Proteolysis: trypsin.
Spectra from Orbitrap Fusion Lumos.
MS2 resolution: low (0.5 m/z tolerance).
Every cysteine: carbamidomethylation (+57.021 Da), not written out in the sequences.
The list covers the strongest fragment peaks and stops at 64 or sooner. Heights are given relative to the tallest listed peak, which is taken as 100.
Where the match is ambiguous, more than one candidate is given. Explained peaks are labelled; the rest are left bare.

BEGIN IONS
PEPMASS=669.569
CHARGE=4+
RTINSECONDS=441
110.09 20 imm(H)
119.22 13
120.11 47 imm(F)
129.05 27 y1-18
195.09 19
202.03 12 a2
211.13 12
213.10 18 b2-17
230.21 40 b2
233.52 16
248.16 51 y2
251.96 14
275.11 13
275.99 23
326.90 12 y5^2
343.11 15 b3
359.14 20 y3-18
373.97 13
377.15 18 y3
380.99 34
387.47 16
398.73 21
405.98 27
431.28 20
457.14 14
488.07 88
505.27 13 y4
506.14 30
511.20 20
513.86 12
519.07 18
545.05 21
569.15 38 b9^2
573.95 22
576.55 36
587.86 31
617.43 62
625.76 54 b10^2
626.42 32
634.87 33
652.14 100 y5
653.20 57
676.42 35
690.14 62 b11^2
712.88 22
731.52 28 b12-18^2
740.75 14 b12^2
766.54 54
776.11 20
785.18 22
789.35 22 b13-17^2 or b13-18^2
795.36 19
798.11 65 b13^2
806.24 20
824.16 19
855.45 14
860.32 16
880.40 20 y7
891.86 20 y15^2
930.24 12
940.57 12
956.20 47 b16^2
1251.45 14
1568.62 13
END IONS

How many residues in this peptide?
22 amino acid residues.

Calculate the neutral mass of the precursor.
M = (m/z − 1.00728) × 4 = 2674.247 Da.

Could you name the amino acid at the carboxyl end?
Lysine (K)

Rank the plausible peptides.
TQLHEERQDIQTDNSDIFQETK (confidence 99%)

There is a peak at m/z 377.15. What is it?
m/z 377.15, ion y3, the last 3 residues (ETK), charge 1+.

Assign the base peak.
The annotation at m/z 652.14 is y5, which stands for the last 5 residues (FQETK), charge 1+.

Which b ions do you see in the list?
b2, b3, b9, b10, b11, b12, b13 and b16.

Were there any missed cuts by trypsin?
Missed sites: 1, after R7.